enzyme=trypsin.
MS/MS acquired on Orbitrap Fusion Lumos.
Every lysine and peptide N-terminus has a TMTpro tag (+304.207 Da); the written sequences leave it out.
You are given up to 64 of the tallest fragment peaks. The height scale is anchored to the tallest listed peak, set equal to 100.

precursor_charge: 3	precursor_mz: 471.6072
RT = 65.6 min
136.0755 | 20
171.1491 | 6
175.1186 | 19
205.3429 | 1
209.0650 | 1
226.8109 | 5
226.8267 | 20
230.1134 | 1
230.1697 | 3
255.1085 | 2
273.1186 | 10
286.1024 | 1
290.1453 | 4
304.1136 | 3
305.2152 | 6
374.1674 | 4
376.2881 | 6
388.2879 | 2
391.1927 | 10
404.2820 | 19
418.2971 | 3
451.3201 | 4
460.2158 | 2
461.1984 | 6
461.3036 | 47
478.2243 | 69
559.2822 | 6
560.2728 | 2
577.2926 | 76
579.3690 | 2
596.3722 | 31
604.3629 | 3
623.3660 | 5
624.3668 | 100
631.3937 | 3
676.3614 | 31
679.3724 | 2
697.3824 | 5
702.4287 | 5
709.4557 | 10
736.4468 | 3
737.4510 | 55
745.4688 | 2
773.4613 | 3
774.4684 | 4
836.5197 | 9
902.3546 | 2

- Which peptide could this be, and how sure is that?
  VGYLVVSTDR
Confidence: 0.99
Also possible: none close

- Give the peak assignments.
  175.1186 = y1, 290.1453 = y2, 391.1927 = y3, 478.2243 = y4, 577.2926 = y5, 676.3614 = y6, 404.2820 = b1, 461.3036 = b2, 624.3668 = b3, 737.4510 = b4, 836.5197 = b5, 273.1186 = y2-NH3, 374.1674 = y3-NH3, 460.2158 = y4-H2O, 461.1984 = y4-NH3, 559.2822 = y5-H2O, 376.2881 = a1, 596.3722 = a3, 709.4557 = a4, 286.1024 = internal-STD-H2O, 304.1136 = internal-STD, 136.0755 = immonium Y, 305.2152 = tag ion

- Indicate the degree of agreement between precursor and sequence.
  Compared with the calculated m/z (471.6071), the error amounts to +0.1 ppm.

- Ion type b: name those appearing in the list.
  b1, b2, b3, b4 and b5.

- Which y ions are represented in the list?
  y1, y2, y3, y4, y5 and y6.

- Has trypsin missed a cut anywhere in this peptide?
  Zero missed sites.